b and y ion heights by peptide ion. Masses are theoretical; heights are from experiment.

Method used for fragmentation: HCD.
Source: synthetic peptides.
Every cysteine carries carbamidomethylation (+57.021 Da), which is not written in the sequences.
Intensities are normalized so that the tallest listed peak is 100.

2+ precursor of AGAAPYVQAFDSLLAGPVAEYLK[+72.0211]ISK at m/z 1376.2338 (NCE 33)
[129.066,8] <b2>
[136.074,25] <imm(Y)>
[147.113,45] <y1>
[200.103,51] <b3>
[234.145,28] <y2>
[271.140,28] <b4>
[347.229,25] <y3>
[368.193,16] <b5>
[531.256,27] <b6>
[547.345,73] <y4>
[630.325,46] <b7>
[660.429,41] <y5>
[758.383,32] <b8>
[823.492,44] <y6>
[829.420,24] <b9>
[952.535,26] <y7>
[976.489,8] <b10>
[1023.572,36] <y8>
[1091.516,4] <b11>
[1122.641,3] <y9>
[1178.548,5] <b12>
[1219.693,41] <y10>
[1276.715,100] <y11>
[1291.632,4] <b13>
[1340.715,3] <y25++>
[1347.752,65] <y12>
[1404.716,4] <b14>
[1460.836,36] <y13>
[1475.753,3] <b15>
[1573.920,10] <y14>
[1629.827,2] <b17>
[1660.952,14] <y15>
[1775.979,12] <y16>
[1923.047,10] <y17>
[1994.084,9] <y18>

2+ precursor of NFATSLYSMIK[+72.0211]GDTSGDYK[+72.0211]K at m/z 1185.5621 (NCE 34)
[147.113,13] <y1>
[262.119,71] <b2>
[333.156,56] <b3>
[347.229,33] <y2>
[434.203,12] <b4>
[510.292,37] <y3>
[625.319,12] <y4>
[634.320,10] <b6>
[682.341,27] <y5>
[769.373,29] <y6>
[797.383,11] <b7>
[870.420,41] <y7>
[985.447,18] <y8>
[1042.469,100] <y9>
[1242.585,78] <y10>
[1355.669,34] <y11>
[1486.709,26] <y12>
[1573.741,38] <y13>
[1736.805,37] <y14>

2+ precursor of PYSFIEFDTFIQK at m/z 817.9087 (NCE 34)
[147.113,27] <y1>
[261.123,100] <b2>
[275.171,35] <y2>
[348.155,89] <b3>
[388.255,35] <y3>
[495.224,27] <b4>
[535.324,20] <y4>
[608.308,11] <b5>
[636.372,36] <y5>
[737.350,16] <b6>
[751.398,16] <y6>
[884.419,5] <b7>
[898.467,30] <y7>
[999.446,8] <b8>
[1027.510,48] <y8>
[1100.494,6] <b9>
[1140.594,31] <y9>
[1287.662,17] <y10>
[1374.694,36] <y11>
[1537.757,10] <y12>

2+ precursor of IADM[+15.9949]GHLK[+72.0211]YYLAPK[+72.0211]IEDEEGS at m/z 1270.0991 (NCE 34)
[641.271,58] <b6>
[754.355,67] <b7>
[778.310,22] <y7>
[954.471,97] <b8>
[1075.479,79] <y9>
[1117.535,90] <b9>
[1280.598,71] <b10>
[1393.682,78] <b11>
[1464.719,100] <b12>

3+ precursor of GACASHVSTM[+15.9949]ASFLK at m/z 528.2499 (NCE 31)
[129.066,100] <b2>
[147.113,53] <y1>
[204.136,1] <y3++>
[260.197,26] <y2>
[283.171,1] <y5++>
[289.096,7] <b3>
[292.616,4] <b6++>
[356.689,1] <y6++>
[360.134,1] <b4>
[407.212,14] <y7++>
[407.265,8] <y3>
[450.728,6] <y8++>
[494.297,15] <y4>
[565.334,16] <y5>
[568.792,12] <y10++>
[584.225,1] <b6>
[612.308,24] <y11++>
[647.827,21] <y12++>
[712.370,14] <y6>
[718.818,3] <b14++>
[813.417,7] <y7>
[900.450,27] <y8>
[999.518,19] <y9>
[1018.408,1] <b10>
[1136.577,4] <y10>
[1223.609,1] <y11>
[1294.646,1] <y12>

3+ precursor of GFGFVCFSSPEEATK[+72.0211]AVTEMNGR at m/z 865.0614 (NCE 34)
[175.119,72] <y1>
[205.097,14] <b2>
[232.140,12] <y2>
[239.116,9] <y4++>
[262.119,19] <b3>
[346.183,15] <y3>
[409.187,7] <b4>
[477.224,22] <y4>
[606.266,25] <y5>
[707.314,100] <y6>
[806.383,74] <y7>
[877.420,83] <y8>
[894.401,18] <b16++>
[1077.536,26] <y9>
[1178.583,20] <y10>

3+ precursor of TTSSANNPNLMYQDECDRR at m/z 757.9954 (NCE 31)
[166.114,23] <y2++>
[203.103,46] <b2>
[290.135,3] <b3>
[331.220,36] <y2>
[368.164,7] <y5++>
[448.204,9] <b5>
[489.707,2] <y7++>
[571.238,4] <y8++>
[606.278,11] <y4>
[636.758,6] <y9++>
[693.300,9] <y10++>
[735.320,5] <y5>
[750.322,13] <y11++>
[798.848,100] <y12++>
[855.870,39] <y13++>
[912.891,33] <y14++>
[948.410,37] <y15++>
[978.406,2] <y7>
[991.926,47] <y16++>
[1035.442,57] <y17++>
[1085.966,6] <y18++>
[1141.469,1] <y8>

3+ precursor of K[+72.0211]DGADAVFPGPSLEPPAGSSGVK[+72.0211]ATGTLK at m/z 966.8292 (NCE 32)
[147.113,8] <y1>
[187.090,1] <b3++>
[260.160,1] <y5++>
[260.197,7] <y2>
[316.150,5] <b2>
[361.245,3] <y3>
[365.174,1] <b7++>
[373.172,2] <b3>
[418.266,5] <y4>
[444.209,5] <b4>
[473.782,1] <y9++>
[519.314,5] <y5>
[559.236,7] <b5>
[589.325,1] <y12++>
[590.351,3] <y6>
[624.843,1] <y13++>
[630.273,6] <b6>
[673.370,9] <y14++>
[721.896,100] <y15++>
[729.341,14] <b7>
[786.417,3] <y16++>
[790.467,4] <y7>
[842.959,1] <y17++>
[861.423,1] <b17++>
[876.410,10] <b8>
[889.535,3] <y8>
[935.002,1] <y19++>
[946.557,4] <y9>
[963.513,2] <y20++>
[973.463,1] <b9>
[1012.039,10] <y21++>
[1030.484,5] <b10>
[1033.589,3] <y10>
[1085.573,4] <y22++>
[1120.621,2] <y11>
[1177.642,8] <y12>
[1214.569,1] <b12>
[1248.679,6] <y13>
[1345.732,5] <y14>
[1442.785,34] <y15>
[1456.695,6] <b14>
[1571.828,2] <y16>

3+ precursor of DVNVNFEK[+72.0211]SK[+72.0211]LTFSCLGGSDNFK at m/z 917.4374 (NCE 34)
[147.113,23] <y1>
[215.103,27] <b2>
[294.181,13] <y2>
[329.146,60] <b3>
[408.224,19] <y3>
[428.214,16] <b4>
[523.251,12] <y4>
[610.283,12] <y5>
[667.305,22] <y6>
[689.325,13] <b6>
[724.326,100] <y7>
[818.368,9] <b7>
[837.410,35] <y8>
[866.914,10] <y15++>
[1018.484,5] <b8>
[1105.516,7] <b9>